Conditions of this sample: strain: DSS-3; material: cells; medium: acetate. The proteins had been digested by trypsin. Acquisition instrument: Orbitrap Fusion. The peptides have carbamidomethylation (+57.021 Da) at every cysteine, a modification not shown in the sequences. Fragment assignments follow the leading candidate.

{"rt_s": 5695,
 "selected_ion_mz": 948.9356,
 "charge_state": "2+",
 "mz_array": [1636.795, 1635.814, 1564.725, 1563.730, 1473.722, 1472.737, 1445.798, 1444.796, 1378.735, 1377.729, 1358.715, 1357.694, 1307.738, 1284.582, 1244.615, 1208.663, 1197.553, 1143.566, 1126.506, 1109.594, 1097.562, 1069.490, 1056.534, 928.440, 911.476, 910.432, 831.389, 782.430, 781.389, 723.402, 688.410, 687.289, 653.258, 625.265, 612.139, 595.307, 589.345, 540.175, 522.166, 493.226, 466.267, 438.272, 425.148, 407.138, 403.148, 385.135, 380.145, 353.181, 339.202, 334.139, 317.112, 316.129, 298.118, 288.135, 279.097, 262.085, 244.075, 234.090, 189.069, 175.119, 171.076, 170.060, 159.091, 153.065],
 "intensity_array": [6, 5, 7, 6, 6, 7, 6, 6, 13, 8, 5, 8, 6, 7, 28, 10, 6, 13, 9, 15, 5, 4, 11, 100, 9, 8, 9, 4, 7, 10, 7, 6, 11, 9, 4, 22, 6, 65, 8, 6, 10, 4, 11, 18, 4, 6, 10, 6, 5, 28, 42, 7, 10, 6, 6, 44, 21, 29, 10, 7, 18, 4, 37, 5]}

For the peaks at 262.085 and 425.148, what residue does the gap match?
The gap amounts to 163.063; the matching residue is tyrosine (Y) at residue mass 163.063.

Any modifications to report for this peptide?
No, there is none to report.

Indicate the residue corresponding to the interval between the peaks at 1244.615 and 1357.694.
The gap equals 113.079 and corresponds to leucine or isoleucine (L/I), which has a residue mass of 113.084.

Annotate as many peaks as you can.
- 159.091: Imm-W
- 234.090: a2+
- 244.075: b2-H2O+
- 262.085: b2+
- 279.097: int YD
- 316.129: y2-H2O+
- 334.139: y2+
- 353.181: int PPGT
- 380.145: int TYD
- 407.138: b3-H2O+
- 425.148: b3+
- 466.267: int PPGTI
- 493.226: int TYDI
- 522.166: b4-H2O+
- 540.175: b4+
- 595.307: int PPGTIE
- 625.265: a5+
- 653.258: b5+
- 831.389: y7+
- 910.432: y8-H2O+
- 928.440: y8+
- 1056.534: y9+
- 1143.566: y10+
- 1244.615: y11+
- 1357.694: y12+
- 1472.737: y13+
- 1563.730: b14+
- 1564.725: b14+ isotope

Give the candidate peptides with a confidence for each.
CTYDITSKPPGTIEWE [99%]

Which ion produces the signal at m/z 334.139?
m/z 334.139, ion y2+, the last 2 residues (WE), charge 1+.

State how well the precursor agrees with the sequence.
From the calculated m/z, 948.9378, an error of -2.4 ppm follows.

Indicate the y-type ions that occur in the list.
y2, y7, y8, y9, y10, y11, y12 and y13.

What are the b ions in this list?
b2, b3, b4, b5 and b14.